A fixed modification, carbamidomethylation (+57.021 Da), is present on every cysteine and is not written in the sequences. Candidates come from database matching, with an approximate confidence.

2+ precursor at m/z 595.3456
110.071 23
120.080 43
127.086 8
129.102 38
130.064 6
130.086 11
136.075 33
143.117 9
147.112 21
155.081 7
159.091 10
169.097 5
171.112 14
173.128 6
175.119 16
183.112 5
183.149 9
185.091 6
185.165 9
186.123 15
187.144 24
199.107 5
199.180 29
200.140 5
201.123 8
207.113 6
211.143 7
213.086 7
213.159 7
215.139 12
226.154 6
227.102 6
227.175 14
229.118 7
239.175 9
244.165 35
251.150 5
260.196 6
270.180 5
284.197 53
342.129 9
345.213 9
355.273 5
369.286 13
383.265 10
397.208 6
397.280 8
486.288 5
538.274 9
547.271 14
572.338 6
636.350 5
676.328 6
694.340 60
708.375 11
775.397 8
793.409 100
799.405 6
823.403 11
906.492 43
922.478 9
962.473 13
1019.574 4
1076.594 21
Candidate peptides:
1) LGLLVFSDTPK	0.99
Theoretical neutral mass: 1188.6754 Da
Intensity explained: 63%
Precursor neutral mass: 1188.677 Da
Stretches of unproven order: S7-D8
Labelled peaks:
110.071 23 none
120.080 43 immonium F
127.086 8 none
129.102 38 y1-H2O
130.064 6 none
130.086 11 y1-NH3
136.075 33 none
143.117 9 a2
147.112 21 y1
155.081 7 none
159.091 10 none
169.097 5 none
171.112 14 b2
173.128 6 none
175.119 16 none
183.112 5 none
183.149 9 none
185.091 6 none
185.165 9 internal LV-CO
186.123 15 none
187.144 24 none
199.107 5 internal TP
199.180 29 internal LL-CO
200.140 5 none
201.123 8 none
207.113 6 none
211.143 7 none
213.086 7 none
213.159 7 internal LV
215.139 12 none
226.154 6 y2-H2O
227.102 6 none
227.175 14 internal LL
229.118 7 none
239.175 9 none
244.165 35 y2
251.150 5 none
260.196 6 none
270.180 5 none
284.197 53 b3
342.129 9 none
345.213 9 y3
355.273 5 none
369.286 13 a4
383.265 10 internal GLLV
397.208 6 y7++
397.280 8 b4
486.288 5 none
538.274 9 none
547.271 14 y5
572.338 6 none
636.350 5 none
676.328 6 y6-H2O
694.340 60 y6
708.375 11 none
775.397 8 y7-H2O
793.409 100 y7
799.405 6 none
823.403 11 none
906.492 43 y8
922.478 9 none
962.473 13 none
1019.574 4 y9
1076.594 21 y10

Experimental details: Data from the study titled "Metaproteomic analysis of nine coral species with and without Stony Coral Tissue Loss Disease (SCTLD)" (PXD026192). Conditions of this sample: organism: Meandrina meandrites; material: coral nubbin (tissue with skeleton). Proteolysis: trypsin. Tandem mass spectra were obtained on Orbitrap Fusion Lumos.